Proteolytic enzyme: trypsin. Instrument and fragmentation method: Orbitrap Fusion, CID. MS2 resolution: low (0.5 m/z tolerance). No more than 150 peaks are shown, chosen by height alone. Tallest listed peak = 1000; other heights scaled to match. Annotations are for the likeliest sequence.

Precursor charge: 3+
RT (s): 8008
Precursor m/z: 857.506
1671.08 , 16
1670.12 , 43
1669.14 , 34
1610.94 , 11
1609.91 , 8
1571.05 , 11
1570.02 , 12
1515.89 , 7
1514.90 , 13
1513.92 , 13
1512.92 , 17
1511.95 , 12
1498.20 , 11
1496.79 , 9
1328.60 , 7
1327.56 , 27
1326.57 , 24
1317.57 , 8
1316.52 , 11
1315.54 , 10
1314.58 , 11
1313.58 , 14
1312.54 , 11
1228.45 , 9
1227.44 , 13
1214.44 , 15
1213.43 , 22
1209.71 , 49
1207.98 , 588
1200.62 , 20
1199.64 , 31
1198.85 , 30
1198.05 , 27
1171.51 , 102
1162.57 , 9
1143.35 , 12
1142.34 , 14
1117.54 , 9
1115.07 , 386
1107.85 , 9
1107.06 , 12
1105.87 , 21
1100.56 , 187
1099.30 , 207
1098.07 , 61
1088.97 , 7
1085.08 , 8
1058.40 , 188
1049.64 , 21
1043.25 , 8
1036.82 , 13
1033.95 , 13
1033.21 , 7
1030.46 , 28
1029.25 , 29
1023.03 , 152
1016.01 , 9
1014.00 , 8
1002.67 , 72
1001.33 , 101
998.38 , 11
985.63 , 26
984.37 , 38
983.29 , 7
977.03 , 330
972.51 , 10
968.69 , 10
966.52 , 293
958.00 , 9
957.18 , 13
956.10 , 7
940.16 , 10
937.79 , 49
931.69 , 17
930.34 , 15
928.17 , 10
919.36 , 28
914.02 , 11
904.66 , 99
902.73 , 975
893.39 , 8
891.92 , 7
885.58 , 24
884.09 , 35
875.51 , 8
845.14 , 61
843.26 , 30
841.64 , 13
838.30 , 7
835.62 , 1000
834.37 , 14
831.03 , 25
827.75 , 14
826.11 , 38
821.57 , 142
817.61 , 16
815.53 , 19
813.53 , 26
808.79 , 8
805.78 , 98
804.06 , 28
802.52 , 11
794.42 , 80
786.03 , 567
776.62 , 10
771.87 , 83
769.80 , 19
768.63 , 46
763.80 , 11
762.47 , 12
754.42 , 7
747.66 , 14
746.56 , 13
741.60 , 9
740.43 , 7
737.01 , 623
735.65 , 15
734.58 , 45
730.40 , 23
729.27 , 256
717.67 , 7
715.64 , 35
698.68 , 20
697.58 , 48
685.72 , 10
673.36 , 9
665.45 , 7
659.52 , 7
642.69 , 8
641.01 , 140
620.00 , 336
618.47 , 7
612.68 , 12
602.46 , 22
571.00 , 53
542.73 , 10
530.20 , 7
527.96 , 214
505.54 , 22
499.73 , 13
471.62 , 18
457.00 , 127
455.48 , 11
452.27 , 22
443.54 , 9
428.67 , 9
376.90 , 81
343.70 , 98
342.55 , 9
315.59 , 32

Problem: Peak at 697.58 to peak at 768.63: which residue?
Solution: Gap 71.05: alanine (A), residue mass 71.04.

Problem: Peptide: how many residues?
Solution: 18 residues long.

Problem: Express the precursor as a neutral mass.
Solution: Computed: 2569.496 Da. Method: (m/z − 1.00728) × 3.

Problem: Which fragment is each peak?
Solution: y2 = 505.54, y4 = 734.58, y5 = 805.78, y6 = 902.73, y10^2 = 794.42, y13^2 = 937.79, y14^2 = 966.52, y15^2 = 1023.03, y16^2 = 1058.40, b1 = 343.70, b5 = 697.58, b6 = 768.63, b10^2 = 729.27, b12 = 1669.14, b14^2 = 919.36, b15^2 = 977.03, y17-H2O^2 = 1105.87, a1 = 315.59, y17^2 or y8 = 1115.07, b5 iso1 = 698.68, y4 iso1 = 735.65, b6 iso1 = 769.80, b12 iso1 = 1670.12

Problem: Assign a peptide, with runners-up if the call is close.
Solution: [+229.1629]-ILAIGASEDK[+229.1629]LVPADNEK[+229.1629] (confidence 99%)

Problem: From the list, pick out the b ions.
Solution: b1, b5, b6, b10, b12, b14 and b15.